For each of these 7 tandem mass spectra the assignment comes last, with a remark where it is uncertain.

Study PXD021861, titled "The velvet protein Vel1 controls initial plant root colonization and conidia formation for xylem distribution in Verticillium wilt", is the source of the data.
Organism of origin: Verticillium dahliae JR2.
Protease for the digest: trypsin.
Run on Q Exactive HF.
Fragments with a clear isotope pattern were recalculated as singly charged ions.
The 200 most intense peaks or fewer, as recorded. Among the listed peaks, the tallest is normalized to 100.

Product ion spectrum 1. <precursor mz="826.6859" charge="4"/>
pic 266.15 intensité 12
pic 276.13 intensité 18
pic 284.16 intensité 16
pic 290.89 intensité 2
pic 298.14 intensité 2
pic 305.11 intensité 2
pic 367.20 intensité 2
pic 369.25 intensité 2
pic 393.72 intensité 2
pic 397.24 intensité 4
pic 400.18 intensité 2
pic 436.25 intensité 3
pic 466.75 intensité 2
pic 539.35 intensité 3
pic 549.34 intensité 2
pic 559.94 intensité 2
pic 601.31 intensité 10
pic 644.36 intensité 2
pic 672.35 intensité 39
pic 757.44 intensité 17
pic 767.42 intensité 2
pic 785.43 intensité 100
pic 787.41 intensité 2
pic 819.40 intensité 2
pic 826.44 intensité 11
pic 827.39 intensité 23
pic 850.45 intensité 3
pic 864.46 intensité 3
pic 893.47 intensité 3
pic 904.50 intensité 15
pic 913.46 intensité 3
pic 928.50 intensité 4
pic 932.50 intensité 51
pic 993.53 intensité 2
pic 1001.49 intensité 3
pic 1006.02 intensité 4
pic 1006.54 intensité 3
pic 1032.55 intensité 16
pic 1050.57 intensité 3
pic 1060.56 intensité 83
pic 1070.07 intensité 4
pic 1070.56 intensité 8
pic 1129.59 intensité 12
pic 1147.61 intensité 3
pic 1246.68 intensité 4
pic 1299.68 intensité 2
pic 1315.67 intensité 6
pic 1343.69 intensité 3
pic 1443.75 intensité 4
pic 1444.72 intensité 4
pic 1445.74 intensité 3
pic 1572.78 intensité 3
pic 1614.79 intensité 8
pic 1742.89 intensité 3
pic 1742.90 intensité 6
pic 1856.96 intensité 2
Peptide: no confident match
Measured neutral mass: 3302.714 Da

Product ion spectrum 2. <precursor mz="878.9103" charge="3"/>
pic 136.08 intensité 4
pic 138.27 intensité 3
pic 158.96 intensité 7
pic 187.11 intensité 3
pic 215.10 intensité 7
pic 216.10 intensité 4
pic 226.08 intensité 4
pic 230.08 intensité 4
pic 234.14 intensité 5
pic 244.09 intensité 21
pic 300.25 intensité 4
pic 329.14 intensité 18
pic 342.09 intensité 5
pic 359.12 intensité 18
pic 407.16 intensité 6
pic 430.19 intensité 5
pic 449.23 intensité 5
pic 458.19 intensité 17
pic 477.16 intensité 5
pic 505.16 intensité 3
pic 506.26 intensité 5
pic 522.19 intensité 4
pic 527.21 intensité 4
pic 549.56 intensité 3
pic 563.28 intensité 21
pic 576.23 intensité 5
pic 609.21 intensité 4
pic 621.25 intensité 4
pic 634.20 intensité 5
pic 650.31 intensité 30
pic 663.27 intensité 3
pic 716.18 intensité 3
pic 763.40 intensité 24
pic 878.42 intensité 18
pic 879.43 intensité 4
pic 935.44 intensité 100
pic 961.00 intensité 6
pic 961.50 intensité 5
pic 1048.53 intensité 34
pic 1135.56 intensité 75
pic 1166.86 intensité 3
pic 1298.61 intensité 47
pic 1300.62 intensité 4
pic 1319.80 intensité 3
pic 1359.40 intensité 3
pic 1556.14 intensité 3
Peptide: unassigned
Measured neutral mass: 2633.709 Da

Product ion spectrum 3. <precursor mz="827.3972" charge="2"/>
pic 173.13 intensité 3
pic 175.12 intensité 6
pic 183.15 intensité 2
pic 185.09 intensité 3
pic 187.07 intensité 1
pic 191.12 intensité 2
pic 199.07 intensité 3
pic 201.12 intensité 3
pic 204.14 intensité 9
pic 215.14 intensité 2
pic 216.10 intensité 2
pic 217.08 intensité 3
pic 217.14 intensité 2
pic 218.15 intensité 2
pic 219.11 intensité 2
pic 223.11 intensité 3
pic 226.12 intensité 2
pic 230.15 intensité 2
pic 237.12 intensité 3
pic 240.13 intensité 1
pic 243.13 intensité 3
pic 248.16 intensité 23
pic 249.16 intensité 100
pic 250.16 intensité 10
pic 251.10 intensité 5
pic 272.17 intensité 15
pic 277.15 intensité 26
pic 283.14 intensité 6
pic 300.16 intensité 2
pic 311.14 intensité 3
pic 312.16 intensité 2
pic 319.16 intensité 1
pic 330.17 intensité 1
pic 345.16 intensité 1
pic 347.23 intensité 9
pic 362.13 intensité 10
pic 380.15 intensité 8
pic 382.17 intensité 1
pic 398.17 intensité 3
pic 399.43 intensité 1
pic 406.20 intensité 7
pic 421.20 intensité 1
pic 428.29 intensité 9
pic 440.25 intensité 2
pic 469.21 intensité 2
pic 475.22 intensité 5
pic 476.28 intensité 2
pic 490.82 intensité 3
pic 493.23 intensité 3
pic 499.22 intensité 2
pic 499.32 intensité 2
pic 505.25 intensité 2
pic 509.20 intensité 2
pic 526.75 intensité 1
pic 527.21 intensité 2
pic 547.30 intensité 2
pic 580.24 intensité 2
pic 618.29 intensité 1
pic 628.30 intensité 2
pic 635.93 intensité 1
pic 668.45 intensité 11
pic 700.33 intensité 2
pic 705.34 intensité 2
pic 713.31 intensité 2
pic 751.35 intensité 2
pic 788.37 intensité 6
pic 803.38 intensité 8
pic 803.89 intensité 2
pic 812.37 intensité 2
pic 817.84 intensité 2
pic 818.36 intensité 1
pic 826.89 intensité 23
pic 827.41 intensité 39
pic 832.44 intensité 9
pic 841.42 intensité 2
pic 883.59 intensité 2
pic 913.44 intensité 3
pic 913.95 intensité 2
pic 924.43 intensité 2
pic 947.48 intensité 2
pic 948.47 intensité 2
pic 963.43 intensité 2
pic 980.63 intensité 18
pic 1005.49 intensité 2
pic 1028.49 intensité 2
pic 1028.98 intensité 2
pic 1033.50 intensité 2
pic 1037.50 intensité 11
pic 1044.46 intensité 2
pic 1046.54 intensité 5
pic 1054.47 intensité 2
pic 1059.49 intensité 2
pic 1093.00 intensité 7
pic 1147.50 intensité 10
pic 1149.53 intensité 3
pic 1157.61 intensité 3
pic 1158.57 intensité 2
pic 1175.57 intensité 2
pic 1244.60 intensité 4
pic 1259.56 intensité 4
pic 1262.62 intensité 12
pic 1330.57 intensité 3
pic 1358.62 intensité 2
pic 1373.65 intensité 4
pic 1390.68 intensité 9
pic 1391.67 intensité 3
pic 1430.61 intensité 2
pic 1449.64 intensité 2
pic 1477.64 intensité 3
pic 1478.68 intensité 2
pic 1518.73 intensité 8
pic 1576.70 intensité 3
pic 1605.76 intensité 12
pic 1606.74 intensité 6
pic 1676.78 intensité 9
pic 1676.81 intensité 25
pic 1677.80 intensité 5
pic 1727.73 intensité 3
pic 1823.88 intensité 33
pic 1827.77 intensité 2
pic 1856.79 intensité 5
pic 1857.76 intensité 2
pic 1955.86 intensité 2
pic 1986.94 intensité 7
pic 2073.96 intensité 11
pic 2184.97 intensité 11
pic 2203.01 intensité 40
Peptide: unknown
Measured neutral mass: 1652.780 Da

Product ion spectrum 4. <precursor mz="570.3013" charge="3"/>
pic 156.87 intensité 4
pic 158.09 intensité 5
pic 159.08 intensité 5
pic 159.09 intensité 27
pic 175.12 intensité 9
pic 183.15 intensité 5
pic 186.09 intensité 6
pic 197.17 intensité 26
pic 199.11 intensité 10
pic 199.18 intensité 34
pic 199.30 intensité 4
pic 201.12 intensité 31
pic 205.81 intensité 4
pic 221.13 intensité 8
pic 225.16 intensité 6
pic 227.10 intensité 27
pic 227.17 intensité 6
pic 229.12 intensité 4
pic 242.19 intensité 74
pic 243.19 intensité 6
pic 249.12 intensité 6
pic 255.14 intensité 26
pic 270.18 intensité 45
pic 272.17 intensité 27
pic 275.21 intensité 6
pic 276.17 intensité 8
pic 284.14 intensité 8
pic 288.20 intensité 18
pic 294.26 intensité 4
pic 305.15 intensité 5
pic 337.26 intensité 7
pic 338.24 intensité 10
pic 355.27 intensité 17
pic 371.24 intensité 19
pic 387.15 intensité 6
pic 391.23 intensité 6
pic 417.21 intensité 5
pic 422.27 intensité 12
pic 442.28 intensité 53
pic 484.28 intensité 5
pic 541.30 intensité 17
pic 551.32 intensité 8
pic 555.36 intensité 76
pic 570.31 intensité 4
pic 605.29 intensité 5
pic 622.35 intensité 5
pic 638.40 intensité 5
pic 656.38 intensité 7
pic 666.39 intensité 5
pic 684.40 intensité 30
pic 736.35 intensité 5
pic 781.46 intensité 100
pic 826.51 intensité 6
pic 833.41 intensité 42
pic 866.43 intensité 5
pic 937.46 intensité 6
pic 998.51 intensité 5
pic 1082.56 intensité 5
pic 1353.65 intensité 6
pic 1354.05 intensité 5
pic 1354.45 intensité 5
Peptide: unknown
Measured neutral mass: 1707.882 Da

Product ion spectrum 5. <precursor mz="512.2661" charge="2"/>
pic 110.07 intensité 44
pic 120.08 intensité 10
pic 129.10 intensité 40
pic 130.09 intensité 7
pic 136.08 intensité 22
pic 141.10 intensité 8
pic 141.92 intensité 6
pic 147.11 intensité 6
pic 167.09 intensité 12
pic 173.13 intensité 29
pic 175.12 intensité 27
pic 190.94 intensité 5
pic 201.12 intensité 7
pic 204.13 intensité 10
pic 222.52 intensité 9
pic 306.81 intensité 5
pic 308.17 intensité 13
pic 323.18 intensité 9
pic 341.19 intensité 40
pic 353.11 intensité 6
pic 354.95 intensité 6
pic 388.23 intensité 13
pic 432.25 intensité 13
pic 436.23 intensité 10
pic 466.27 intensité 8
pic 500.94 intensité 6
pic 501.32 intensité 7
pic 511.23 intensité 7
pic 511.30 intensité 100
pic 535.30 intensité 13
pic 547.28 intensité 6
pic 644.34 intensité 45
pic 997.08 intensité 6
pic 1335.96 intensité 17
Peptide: none found
Measured neutral mass: 1022.518 Da

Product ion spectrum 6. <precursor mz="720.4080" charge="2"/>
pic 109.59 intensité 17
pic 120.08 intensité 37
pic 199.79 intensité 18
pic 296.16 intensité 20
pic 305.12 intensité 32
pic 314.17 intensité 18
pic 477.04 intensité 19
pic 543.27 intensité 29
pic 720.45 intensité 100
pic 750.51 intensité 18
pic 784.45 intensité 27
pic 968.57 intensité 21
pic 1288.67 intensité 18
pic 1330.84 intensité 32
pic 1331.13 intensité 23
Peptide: (+42.01)-ASISAALASALPTPK
Certainty: favoured
Alternative assignments: none close
Measured neutral mass: 1438.801 Da
Annotated peaks: y8 784.45, y10 968.57, b3 314.17, b6 543.27, b3-H2O 296.16

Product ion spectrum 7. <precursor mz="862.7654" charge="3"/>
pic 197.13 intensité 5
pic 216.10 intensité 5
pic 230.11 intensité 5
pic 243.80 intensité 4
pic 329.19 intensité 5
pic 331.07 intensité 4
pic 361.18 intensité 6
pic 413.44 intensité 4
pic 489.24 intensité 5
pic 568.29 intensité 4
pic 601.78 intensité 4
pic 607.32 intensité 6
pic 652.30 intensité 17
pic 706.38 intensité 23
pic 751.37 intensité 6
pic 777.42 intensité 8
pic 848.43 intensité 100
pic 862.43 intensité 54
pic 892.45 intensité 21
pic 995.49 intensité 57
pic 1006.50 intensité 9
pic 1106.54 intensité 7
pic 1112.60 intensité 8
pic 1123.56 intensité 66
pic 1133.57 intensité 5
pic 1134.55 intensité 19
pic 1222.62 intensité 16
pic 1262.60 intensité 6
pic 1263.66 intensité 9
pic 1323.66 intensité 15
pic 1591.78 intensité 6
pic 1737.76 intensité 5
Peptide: not identified
Measured neutral mass: 2585.274 Da